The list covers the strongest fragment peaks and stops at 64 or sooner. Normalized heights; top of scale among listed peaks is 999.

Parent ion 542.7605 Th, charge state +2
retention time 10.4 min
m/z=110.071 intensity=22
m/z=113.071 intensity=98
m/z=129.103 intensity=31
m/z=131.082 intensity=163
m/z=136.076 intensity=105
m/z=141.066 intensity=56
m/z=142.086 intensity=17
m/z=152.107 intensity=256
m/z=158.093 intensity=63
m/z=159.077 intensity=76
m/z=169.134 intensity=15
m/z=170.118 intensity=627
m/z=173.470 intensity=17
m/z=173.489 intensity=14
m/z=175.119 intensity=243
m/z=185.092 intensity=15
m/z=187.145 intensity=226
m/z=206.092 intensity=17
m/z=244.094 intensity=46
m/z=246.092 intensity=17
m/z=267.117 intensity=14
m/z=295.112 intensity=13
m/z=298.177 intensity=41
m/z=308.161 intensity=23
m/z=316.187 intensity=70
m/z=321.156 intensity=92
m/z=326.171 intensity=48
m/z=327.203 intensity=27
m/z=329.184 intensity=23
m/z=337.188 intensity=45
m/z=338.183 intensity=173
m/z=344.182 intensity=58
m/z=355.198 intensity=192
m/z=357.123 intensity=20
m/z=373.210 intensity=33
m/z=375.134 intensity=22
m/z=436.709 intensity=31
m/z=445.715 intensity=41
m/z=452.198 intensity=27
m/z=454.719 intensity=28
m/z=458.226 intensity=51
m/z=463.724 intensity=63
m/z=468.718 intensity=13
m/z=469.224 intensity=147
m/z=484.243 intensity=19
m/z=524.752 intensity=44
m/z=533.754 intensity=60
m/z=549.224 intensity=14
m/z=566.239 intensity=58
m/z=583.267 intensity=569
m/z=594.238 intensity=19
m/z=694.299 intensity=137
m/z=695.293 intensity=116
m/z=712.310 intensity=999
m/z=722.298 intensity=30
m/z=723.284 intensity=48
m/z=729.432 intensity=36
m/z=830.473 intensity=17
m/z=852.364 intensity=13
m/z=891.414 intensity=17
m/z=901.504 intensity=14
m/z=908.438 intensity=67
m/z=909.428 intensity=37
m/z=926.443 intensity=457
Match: GTK(hib)ENMYR [90%]
Elemental formula: C45H73N13O16S
Error: +4.2 ppm
Bond coverage: 6 of 7
Protein match: Excitatory amino acid transporter 1 (Slc1a3, P56564)
Species: Mus musculus
Precursor neutral mass: 1083.506 Da
Residues the ladder does not order: G1-T2
Fragment assignments: y1 at 175.119; y2 at 338.183; y3 at 469.224; y4 at 583.267; y5 at 712.310; y6 at 926.443; y6^2 at 463.724; b2 at 159.077; b3 at 373.210; y1-NH3 at 158.093; y2-NH3 at 321.156; y3-NH3 at 452.198; y4-NH3 at 566.239; y5-H2O at 694.299; y6-H2O at 908.438; y6-H2O^2 at 454.719; b2-H2O at 141.066; b3-H2O at 355.198; b4-H2O at 484.243; a2 at 131.082; precursor-H2O^2 at 533.754; internal EN at 244.094; internal NM at 246.092; internal MY-CO at 267.117; internal MY at 295.112; internal TK(hib)-H2O at 298.177; internal TK(hib) at 316.187; internal K(hib)E-H2O at 326.171; internal K(hib)E at 344.182; internal ENM-H2O at 357.123; internal ENM at 375.134; internal K(hib)EN at 458.226; imm(Y) at 136.076

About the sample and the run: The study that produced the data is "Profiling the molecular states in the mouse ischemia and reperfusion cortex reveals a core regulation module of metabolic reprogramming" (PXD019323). Source species: Mus musculus. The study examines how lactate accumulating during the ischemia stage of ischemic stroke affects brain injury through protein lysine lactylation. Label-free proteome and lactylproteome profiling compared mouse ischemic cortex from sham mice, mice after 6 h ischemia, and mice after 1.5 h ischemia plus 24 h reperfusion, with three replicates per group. Protein cleavage by trypsin. The instrument in this experiment was Q Exactive Plus; ions were fragmented by HCD.